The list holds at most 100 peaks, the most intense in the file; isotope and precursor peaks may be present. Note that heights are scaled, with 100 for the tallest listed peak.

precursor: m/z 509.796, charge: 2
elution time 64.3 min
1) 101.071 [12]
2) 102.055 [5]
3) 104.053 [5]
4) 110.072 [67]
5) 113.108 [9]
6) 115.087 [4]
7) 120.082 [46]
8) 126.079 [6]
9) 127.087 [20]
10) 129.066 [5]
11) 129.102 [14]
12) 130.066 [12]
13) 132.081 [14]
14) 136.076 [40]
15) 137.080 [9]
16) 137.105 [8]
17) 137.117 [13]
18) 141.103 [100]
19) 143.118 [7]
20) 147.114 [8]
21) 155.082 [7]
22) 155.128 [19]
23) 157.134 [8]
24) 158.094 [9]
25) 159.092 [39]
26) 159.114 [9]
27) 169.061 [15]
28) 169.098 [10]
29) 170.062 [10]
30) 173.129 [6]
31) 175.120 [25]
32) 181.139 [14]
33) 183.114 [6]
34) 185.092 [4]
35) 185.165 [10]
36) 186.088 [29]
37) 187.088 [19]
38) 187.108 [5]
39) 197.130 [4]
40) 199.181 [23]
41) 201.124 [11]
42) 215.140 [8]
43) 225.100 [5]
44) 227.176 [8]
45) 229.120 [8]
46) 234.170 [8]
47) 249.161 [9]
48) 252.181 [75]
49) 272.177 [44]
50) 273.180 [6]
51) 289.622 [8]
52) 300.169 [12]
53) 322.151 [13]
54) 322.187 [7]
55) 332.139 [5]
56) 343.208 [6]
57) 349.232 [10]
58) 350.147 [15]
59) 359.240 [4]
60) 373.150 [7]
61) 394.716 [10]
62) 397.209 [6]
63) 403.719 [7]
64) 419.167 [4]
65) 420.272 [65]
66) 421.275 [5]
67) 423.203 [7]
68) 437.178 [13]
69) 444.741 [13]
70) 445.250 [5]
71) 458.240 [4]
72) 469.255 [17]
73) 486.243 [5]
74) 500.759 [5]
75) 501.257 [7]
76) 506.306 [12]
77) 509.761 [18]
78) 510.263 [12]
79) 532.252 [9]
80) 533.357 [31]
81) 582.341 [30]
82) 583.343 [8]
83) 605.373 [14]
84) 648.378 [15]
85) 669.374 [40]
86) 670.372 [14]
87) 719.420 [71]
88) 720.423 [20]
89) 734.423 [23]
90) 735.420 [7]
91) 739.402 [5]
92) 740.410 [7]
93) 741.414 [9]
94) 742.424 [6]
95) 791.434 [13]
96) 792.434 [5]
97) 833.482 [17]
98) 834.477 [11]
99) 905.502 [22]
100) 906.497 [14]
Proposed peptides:
1. IWADIPAPK[+8.0142]: near certain, 99%
Modified residues: a heavy SILAC label on K9; Formula: C43[13C]6H75N9[15N]2O12; Backbone bonds with an ion: 7 of 8; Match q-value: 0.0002; Protein: Alpha-aminoadipic semialdehyde dehydrogenase (ALDH7A1, P49419); Taxon: Homo sapiens; Neutral mass: 1017.577 Da; Residues whose order the peaks leave open: P6-A7
Fragment ions: 137.12: y1-H2O, 155.13: y1, 159.09: W immonium, 234.17: y2-H2O, 252.18: y2, 272.18: a2, 273.18: a2 isotope, 300.17: b2, 373.15: internal-WAD, 397.21: internal-ADIP, 420.27: y4, 421.28: y4 isotope, 444.74: y8-NH3^2, 533.36: y5, 648.38: y6, 719.42: y7, 720.42: y7 isotope, 905.50: y8, 906.50: y8 isotope

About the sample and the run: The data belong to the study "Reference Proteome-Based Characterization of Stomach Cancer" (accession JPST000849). Sample organism: Homo sapiens. Sample details: strain: SNU-16; material: cells; health: stomach cancer; fraction: fraction 6. The enzyme used for digestion was trypsin. Fragmentation by HCD; spectra measured on Q Exactive.